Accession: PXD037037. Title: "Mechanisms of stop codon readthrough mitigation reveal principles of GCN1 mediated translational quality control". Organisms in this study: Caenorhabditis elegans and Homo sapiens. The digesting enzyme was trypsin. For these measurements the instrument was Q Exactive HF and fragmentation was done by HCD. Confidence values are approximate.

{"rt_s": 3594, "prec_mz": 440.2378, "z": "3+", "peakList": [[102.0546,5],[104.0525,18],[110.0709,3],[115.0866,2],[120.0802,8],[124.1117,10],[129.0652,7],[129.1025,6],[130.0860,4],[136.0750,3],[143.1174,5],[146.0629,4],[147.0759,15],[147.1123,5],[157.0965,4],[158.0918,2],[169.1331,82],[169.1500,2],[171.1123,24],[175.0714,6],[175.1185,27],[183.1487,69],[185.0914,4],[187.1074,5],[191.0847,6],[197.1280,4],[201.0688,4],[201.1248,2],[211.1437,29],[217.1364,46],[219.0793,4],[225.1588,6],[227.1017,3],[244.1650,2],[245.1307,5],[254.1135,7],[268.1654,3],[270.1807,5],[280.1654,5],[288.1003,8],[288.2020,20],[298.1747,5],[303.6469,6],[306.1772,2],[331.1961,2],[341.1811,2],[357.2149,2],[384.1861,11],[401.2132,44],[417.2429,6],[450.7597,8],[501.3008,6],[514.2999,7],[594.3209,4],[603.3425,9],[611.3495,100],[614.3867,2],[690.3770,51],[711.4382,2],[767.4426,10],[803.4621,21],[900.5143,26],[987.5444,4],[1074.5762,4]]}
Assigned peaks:
- y1 +R, 175.1185
- y2 +L, 288.2020
- y3 +E, 417.2429
- y4 +K(cm), 603.3425
- y5 +S, 690.3770
- y6 +L, 803.4621
- y7 +P, 900.5143
- y7 2+, 450.7597
- y8 +S, 987.5444
- y9 +S, 1074.5762
- b2 +IM, 245.1307
- y1-NH3, 158.0918
- a2, 217.1364
- internal SPL-H2O, 280.1654
- internal SPL, 298.1747
- imm E, 102.0546
- imm M, 104.0525
Call: IMSSPLSK(cm)ELR (0.75)